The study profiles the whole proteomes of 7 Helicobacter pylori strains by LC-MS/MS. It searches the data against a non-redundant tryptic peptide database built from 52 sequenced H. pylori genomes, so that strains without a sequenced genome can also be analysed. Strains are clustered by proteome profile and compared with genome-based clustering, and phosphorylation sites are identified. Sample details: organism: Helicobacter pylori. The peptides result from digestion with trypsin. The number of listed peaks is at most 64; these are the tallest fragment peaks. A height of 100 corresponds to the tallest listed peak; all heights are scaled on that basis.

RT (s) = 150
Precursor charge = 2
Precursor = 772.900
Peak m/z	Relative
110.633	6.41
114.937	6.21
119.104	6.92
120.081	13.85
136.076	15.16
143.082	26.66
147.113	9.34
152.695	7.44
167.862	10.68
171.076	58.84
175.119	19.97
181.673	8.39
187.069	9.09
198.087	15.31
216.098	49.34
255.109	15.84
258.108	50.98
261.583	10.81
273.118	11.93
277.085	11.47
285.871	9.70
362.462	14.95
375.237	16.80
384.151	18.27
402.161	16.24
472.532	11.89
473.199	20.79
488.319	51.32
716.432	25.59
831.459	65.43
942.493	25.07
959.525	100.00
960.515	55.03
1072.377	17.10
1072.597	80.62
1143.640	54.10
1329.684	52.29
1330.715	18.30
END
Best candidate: (+57.02)-GTGEAIQDLDLLSR
Reliability: low, 50%
Also possible: none close
Assignments:
  959.525 y8
  1072.597 y9
  831.459 y7
  1143.640 y10
  1329.684 y12
  488.319 y4
  258.108 int. GEA
  216.098 b2
  716.432 y6
  942.493 y8-NH3
  473.199 b5
  175.119 y1
  384.151 b4-H2O
  375.237 y3
  402.161 b4
  255.109 b3-H2O
  198.087 b2-H2O
  273.118 b3